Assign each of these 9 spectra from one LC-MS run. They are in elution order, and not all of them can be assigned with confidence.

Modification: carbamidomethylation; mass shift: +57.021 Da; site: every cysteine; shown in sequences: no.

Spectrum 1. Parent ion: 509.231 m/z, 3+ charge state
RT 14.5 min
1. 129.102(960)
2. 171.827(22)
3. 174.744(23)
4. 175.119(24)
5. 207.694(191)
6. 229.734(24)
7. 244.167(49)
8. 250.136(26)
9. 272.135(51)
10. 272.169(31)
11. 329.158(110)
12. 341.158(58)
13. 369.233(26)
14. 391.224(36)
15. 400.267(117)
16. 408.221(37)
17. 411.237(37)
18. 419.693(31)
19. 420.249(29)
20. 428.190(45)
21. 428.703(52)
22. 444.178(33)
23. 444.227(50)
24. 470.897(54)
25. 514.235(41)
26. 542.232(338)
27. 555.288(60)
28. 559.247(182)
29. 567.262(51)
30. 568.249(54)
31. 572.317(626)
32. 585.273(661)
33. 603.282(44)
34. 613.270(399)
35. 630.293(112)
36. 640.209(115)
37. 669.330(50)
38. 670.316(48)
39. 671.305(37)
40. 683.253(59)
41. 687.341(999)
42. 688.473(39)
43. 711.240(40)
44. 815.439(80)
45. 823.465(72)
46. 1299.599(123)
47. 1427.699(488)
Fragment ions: 129.102 -> y1-H2O, 244.167 -> y2, 272.135 -> b2, 329.158 -> int. GDR, 341.158 -> b3-H3PO4, 400.267 -> y3, 408.221 -> y7²⁺, 428.190 -> b4-H3PO4, 428.703 -> b9-H3PO4²⁺, 542.232 -> b6-H3PO4, 555.288 -> y5-NH3, 572.317 -> y5, 613.270 -> b7-H3PO4, 640.209 -> b6, 669.330 -> y6-H2O, 670.316 -> y6-NH3, 683.253 -> a7, 687.341 -> y6, 711.240 -> b7, 815.439 -> y7
Call: RDS(ph)SGGAKDGDRPK
Estimated confidence: 70%
Other candidates: RDSS(ph)GGAKDGDRPK [30%]
Neutral mass: 1524.671 Da

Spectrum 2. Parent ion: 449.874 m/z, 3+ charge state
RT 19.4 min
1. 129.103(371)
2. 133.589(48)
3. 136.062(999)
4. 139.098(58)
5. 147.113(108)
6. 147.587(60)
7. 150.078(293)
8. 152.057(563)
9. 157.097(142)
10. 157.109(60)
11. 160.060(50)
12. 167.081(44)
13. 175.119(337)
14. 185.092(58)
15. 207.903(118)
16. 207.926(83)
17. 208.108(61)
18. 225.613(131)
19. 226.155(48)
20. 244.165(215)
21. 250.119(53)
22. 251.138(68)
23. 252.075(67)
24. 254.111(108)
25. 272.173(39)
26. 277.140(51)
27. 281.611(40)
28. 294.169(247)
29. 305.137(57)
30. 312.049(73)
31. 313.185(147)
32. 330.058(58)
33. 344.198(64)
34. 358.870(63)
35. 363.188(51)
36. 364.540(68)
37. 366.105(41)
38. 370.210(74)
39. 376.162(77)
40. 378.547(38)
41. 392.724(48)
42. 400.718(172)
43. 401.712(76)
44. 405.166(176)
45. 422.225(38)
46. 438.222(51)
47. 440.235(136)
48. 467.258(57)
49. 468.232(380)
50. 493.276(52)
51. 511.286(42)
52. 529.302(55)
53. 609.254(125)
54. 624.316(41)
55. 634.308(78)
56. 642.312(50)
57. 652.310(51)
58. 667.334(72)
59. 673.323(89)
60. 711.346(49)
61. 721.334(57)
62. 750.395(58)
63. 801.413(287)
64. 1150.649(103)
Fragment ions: 129.103 -> y1-H2O, 147.113 -> y1, 147.587 -> b2²⁺, 157.097 -> y3-H3PO4²⁺, 225.613 -> b4-H2O²⁺, 226.155 -> y2-H2O, 244.165 -> y2, 277.140 -> b2-NH3, 294.169 -> b2, 305.137 -> y5²⁺, 313.185 -> y3-H3PO4, 363.188 -> b3-H2O, 366.105 -> int. PTS(ph), 440.235 -> a4, 468.232 -> b4, 511.286 -> y5-H3PO4, 609.254 -> y5, 624.316 -> a6, 634.308 -> b6-H2O, 652.310 -> b6, 721.334 -> b7-H2O
Call: RHSSPSSPTS(ph)PK
Estimated confidence: 75%
Other candidates: RHSSPSS(ph)PTSPK [15%]; RHSSPSSPT(ph)SPK [5%]
Neutral mass: 1346.600 Da

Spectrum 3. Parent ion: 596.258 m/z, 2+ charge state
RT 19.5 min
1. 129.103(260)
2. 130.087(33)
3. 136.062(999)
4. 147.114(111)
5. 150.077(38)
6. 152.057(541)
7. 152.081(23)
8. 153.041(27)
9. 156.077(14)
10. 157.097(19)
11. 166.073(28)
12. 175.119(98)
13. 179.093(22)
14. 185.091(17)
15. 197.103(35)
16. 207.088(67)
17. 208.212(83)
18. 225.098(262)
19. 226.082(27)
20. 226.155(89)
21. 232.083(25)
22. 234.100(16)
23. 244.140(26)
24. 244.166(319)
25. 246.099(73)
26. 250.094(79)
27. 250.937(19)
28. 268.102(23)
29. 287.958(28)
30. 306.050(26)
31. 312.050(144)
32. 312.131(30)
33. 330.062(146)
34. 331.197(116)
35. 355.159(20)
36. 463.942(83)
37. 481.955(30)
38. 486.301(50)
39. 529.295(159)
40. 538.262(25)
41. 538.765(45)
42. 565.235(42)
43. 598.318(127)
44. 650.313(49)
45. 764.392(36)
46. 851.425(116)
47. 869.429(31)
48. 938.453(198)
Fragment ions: 129.103 -> y1-H2O, 130.087 -> y1-NH3, 147.114 -> y1, 197.103 -> a2, 207.088 -> b2-H2O, 225.098 -> b2, 226.155 -> y2-H2O, 244.166 -> y2, 312.131 -> b3, 331.197 -> y3, 529.295 -> y5, 565.235 -> b6-H3PO4, 598.318 -> y6-H3PO4, 869.429 -> y9-H3PO4
Call: HSSPSS(ph)PTSPK
Estimated confidence: 90%
Other candidates: HSSPS(ph)SPTSPK [5%]
Modifications: phosphorylation on S6 | Molecular formula: C46H75N14O21P | Calculated monoisotopic mass: 1190.4969 Da | Intensity explained: 34% | Neutral mass: 1190.501 Da

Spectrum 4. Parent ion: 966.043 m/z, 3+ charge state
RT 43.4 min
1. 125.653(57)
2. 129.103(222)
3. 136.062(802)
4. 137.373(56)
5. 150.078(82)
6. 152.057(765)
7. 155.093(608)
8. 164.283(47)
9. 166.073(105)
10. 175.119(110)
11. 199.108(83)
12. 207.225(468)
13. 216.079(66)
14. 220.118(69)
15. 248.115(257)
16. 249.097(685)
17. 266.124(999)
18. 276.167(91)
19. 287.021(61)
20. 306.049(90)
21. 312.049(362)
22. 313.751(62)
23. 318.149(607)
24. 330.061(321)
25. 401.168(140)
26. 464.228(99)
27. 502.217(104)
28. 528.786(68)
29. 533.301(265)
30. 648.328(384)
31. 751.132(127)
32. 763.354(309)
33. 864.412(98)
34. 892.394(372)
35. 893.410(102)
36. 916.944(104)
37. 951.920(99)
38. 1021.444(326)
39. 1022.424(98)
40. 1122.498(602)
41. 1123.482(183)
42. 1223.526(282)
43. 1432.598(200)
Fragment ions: nothing assigned
Call: no peptide assigned
Neutral mass: 2895.107 Da

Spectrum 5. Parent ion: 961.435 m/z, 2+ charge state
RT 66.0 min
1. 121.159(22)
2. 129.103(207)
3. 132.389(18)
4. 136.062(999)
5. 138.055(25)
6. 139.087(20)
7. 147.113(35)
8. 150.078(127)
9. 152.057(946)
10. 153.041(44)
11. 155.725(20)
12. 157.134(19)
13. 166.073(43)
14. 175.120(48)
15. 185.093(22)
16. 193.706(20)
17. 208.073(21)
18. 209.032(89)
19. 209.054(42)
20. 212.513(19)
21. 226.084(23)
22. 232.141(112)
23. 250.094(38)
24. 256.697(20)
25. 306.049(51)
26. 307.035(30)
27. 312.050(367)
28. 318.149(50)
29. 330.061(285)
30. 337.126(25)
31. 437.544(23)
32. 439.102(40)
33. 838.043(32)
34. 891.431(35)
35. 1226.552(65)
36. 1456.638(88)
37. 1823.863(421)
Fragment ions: 175.120 -> y1, 232.141 -> y2, 891.431 -> y8, 1226.552 -> y11, 1456.638 -> y13
Call: KGS(ph)ITEYTATEEKGDGR
Estimated confidence: 75%
Other candidates: KGSIT(ph)EYTATEEKGDGR [10%]
Neutral mass: 1920.855 Da

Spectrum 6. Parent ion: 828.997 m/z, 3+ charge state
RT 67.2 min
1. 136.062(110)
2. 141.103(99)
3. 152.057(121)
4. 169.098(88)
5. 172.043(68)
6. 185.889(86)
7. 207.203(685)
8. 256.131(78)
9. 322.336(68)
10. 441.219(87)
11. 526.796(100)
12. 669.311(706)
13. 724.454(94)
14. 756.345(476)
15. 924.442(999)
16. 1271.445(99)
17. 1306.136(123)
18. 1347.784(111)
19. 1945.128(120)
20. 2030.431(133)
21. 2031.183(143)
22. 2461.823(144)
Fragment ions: 169.098 -> b2-H2O, 256.131 -> int. PAS, 441.219 -> y3, 669.311 -> y5, 756.345 -> y6, 924.442 -> y8
Call: VSTGDTSPCGTEDSS(ph)PASPMHER
Estimated confidence: 25%
Other candidates: VSTGDTS(ph)PCGTEDSSPASPMHER [15%]; VS(ph)TGDTSPCGTEDSSPASPMHER [10%]; VSTGDTSPCGTEDS(ph)SPASPMHER [5%]
Neutral mass: 2483.969 Da

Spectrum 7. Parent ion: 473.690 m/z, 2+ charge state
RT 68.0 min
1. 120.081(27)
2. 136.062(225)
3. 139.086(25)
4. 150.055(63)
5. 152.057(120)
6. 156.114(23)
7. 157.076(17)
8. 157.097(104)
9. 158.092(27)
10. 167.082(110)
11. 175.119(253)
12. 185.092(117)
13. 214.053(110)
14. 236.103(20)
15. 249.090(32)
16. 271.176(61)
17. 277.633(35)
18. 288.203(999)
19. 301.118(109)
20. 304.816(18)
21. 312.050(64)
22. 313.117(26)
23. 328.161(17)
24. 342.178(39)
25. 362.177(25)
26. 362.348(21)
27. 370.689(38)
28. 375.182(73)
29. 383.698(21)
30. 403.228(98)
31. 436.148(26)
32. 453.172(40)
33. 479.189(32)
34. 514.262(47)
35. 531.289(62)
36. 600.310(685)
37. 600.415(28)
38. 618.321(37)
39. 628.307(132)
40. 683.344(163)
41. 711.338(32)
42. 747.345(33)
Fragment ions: 158.092 -> y1-NH3, 175.119 -> y1, 185.092 -> b2-CH4SO, 249.090 -> b2, 271.176 -> y2-NH3, 288.203 -> y2, 403.228 -> y3, 514.262 -> y4-NH3, 531.289 -> y4, 600.310 -> y5-H3PO4, 747.345 -> y6-H3PO4
Call: TM(ox)S(ph)QDLR
Estimated confidence: 95%
Other candidates: -
Modifications: oxidation on M2 and phosphorylation on S3 | Molecular formula: C33H60N11O17PS | Calculated monoisotopic mass: 945.3627 Da | Intensity explained: 57% | Neutral mass: 945.365 Da

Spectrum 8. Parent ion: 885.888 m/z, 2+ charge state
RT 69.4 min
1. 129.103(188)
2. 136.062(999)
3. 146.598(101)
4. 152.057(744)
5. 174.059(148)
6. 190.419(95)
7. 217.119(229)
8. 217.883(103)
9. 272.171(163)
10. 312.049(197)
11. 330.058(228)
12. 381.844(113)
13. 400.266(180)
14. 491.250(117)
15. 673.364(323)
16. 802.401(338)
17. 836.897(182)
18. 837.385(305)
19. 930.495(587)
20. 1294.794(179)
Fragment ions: 174.059 -> b1, 272.171 -> y2, 400.266 -> y3, 673.364 -> y6, 802.401 -> y7, 836.897 -> precursor-H3PO4²⁺, 930.495 -> y8
Call: (ac)-MEEES(ph)IKEGSEKPR
Estimated confidence: 90%
Other candidates: -
Modifications: acetylation on the N-terminus and phosphorylation on S5 | Molecular formula: C69H116N19O31PS | Calculated monoisotopic mass: 1769.7543 Da | Intensity explained: 35% | Neutral mass: 1769.761 Da

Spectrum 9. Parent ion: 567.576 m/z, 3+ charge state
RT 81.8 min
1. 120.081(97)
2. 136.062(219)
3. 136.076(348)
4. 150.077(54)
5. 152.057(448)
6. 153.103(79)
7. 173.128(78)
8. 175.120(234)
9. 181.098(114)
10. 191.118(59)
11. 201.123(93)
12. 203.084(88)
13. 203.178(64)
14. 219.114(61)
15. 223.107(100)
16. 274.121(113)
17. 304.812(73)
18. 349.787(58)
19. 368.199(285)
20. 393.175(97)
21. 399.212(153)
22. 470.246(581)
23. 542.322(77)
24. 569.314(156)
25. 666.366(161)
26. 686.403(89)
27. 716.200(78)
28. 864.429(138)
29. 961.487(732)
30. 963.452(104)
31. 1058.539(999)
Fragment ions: 136.076 -> Y immonium, 173.128 -> a2, 175.120 -> y1, 201.123 -> b2, 368.199 -> y7-H3PO4²⁺, 399.212 -> y3, 470.246 -> y4, 569.314 -> y5, 666.366 -> y6, 864.429 -> y8-H3PO4, 961.487 -> y9-H3PO4, 1058.539 -> y10-H3PO4
Call: ISYT(ph)PPES(ph)PVASHR
Estimated confidence: 70%
Other candidates: ISY(ph)TPPES(ph)PVASHR [15%]; IS(ph)YTPPES(ph)PVASHR [10%]
Neutral mass: 1699.706 Da

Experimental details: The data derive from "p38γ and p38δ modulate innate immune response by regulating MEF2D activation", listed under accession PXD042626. In terms of species, the sample is from Mus musculus. Protease: trypsin. Recorded on Q Exactive HF.